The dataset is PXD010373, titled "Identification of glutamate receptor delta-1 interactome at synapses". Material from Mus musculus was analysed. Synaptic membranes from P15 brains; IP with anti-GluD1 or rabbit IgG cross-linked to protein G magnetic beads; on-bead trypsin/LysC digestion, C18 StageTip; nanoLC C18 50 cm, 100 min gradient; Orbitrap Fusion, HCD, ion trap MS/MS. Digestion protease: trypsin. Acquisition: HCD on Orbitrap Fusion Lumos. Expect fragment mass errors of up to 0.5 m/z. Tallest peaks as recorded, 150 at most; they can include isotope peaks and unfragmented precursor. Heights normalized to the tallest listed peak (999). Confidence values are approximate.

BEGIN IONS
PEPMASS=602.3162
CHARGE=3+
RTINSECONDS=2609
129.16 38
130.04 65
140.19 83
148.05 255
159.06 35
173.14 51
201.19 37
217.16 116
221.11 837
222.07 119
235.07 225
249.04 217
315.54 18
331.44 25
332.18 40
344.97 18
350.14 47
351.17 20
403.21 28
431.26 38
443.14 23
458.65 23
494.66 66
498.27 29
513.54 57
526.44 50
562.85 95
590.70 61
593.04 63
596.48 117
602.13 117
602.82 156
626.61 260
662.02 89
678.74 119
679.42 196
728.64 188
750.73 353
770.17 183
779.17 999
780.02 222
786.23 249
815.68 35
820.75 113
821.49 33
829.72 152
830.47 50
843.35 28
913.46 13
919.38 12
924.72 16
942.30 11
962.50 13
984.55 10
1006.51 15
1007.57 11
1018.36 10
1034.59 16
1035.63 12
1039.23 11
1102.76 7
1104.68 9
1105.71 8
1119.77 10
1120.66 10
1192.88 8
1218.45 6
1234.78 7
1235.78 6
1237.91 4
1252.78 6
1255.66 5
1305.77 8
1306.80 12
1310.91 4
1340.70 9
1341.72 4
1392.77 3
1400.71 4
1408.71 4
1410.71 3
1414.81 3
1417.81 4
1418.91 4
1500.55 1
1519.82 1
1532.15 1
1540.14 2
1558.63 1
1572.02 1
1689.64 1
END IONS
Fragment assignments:
y1-NH3	130.04
b2	235.07
precursor-H2O+++	596.48
y11++	626.61
b11++	679.42
b12++	728.64
y7	779.17
y7 iso1	780.02
b13++ or y13++	786.23
b14++ or y14++	829.72
First choice: M(ox)SRYLLFVLSMVDSK, probability 95%
Mods: oxidation on M1 | Molecular formula: C81H133N19O23S2 | Precursor mass error: +0.3 ppm | Intensity explained: 40% | Bonds covered: 5 of 14 | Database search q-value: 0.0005 | Protein match: Uncharacterized protein (Gm20038, Q3UPM0) | Measured neutral mass: 1803.927 Da